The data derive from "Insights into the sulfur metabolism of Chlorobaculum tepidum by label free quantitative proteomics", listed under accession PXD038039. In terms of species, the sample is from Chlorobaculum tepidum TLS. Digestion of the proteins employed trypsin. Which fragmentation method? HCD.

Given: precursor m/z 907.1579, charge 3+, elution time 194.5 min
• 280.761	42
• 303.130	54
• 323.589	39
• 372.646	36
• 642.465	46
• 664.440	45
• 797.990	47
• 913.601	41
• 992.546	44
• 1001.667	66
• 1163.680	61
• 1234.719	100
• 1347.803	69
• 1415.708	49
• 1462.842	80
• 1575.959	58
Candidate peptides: {"SSQLSGASANELLNLAEVLATAIYRK": 0.60, "something else": 0.40}
Precursor neutral mass: 2718.452 Da
Marked peaks: 1234.719 -> y(11); 1347.803 -> y(12); 1163.680 -> y(10); 303.130 -> b(3); 992.546 -> y(18)-H2O 2+